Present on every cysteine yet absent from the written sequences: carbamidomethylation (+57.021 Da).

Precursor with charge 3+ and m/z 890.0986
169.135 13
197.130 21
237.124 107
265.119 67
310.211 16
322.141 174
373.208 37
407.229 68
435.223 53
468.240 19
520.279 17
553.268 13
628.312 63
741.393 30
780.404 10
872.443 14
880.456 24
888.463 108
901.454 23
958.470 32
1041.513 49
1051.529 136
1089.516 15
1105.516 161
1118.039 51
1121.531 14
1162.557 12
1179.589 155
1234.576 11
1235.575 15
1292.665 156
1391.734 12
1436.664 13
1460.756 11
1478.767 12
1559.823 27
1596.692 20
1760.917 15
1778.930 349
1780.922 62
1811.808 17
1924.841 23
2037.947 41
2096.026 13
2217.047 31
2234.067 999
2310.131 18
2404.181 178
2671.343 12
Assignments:
2234.067 y19
2404.181 y21
322.141 b3
237.124 a2
407.229 a4
265.119 b2
435.223 b4
2037.947 y17
373.208 y3
958.470 y8
2217.047 y19-NH3
901.454 y7
1924.841 y16
197.130 internal-PV
1596.692 y13
520.279 y4
1811.808 y15
310.211 internal-LPV
1235.575 y10
1121.531 y9
169.135 internal-PV-CO
1436.664 y12
Shortlist:
1. TYGLPVLLTNCSNNYGPFHFPEK, 0.85
2. TYGLPVLITNCSNNYGPFHFPEK, 0.10
I/L variants: identical fragment masses.
Chemical formula: C123H178N30O35S
Monoisotopic mass: 2667.2792 Da
Bond coverage: 14 of 22
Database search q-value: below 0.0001
Looks chimeric with: EGLSVLQYFISTHGAR, 2+, precursor 889.46. Ions: y6 628.312, y8 888.463, y9 1051.529, y10 1179.589, y11 1292.665, y12 1391.734, y13 1478.767

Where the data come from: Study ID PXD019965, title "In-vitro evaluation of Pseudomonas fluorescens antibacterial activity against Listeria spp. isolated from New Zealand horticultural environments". Sampled organism(s): Pseudomonas fluorescens. Conditions of this sample: material: cells; medium: BHI broth; time: 24 h growth; extract: whole-cell lysate, tryptic digest. Enzyme used for proteolysis: trypsin. Mass spectrometer used: TripleTOF 6600.